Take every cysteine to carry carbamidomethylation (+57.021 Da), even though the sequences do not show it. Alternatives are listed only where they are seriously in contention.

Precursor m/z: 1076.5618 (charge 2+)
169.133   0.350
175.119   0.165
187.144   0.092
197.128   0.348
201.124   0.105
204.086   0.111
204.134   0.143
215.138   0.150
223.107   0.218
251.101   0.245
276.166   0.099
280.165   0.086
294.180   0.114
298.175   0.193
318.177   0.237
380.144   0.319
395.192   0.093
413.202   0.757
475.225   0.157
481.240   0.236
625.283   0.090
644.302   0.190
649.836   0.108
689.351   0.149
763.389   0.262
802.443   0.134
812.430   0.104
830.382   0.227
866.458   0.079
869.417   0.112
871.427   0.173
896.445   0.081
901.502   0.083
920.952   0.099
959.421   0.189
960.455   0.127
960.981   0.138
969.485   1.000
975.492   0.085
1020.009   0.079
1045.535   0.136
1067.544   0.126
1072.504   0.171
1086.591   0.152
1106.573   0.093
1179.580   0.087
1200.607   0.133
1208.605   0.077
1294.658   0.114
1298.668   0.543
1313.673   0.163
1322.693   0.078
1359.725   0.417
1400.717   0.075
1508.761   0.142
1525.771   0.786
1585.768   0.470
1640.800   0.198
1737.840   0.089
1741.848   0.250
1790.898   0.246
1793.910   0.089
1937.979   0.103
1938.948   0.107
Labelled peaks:
204.134 → y2 +GK
318.177 → y3 +N
481.240 → y4 +Y
644.302 → y5 +Y
830.382 → y6 +W
959.421 → y7 +E
1072.504 → y8 +I
1200.607 → y9 +K
1313.673 → y10 +L
1525.771 → y12 +PD
763.389 → y12(2+)
1640.800 → y13 +D
1741.848 → y14 +T
871.427 → y14(2+)
920.952 → y15(2+) +V
1937.979 → y16 +P
969.485 → y16(2+)
1020.009 → y17(2+) +T
215.138 → b2 +LT
1508.761 → y12-17
960.981 → y16-17(2+)
197.128 → b2-18
294.180 → b3-18
187.144 → a2
1067.544 → parent-18(2+)
201.124 → int VT
280.165 → int TPV-18
298.175 → int TPV
413.202 → int PVTD
625.283 → int PVTDPD
Call: LTPVTDPDLKIEWYYNGK
Reliability: 90%
Modifications: none | Precursor error: +9.4 ppm | Explained intensity: 56% | Bond coverage: 15 of 17 | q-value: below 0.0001 | Observed mass: 2151.109 Da | Stretches of unproven order: P7-D8, G17-K18

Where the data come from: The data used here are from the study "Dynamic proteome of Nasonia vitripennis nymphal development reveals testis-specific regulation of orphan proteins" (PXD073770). The sample was obtained from Nasonia vitripennis. The protease here was trypsin. The instrument in this experiment was Q Exactive HF.